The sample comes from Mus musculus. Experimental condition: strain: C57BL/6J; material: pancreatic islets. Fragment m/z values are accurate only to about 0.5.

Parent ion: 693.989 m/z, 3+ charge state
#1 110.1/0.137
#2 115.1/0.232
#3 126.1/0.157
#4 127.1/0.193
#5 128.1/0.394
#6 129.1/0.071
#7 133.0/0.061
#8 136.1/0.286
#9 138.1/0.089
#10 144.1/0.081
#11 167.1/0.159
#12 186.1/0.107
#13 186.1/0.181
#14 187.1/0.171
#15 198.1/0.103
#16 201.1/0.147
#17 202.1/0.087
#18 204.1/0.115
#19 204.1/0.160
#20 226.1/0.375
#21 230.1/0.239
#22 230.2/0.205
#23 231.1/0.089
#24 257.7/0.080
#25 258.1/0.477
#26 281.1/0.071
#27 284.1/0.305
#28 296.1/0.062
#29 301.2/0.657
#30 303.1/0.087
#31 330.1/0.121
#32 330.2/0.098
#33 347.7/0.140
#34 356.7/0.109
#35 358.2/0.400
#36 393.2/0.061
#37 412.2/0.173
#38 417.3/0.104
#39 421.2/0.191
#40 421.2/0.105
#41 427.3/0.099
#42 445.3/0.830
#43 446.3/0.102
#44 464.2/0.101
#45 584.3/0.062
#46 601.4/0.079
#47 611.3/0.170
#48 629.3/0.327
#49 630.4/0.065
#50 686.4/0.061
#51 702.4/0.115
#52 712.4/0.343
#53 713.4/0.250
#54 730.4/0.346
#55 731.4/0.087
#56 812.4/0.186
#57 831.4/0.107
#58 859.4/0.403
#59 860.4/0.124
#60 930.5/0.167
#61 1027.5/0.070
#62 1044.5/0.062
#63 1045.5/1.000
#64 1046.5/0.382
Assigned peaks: {"230.1": "b(2)", "358.2": "b(3)", "258.1": "b(4)^2+", "812.4": "y(13)-H3PO4^2+", "712.4": "b(6)-H3PO4", "356.7": "b(6)-H3PO4^2+", "330.1": "a(3)", "601.4": "a(5)", "629.3": "b(5) or b(9)^2+", "110.1": "imm H", "136.1": "imm Y"}
Putative peptide: KTQRDT[+79.9663]QYRSHHAQDK isolated at M+1
Confidence in the match: strong
Lower-ranked matches: none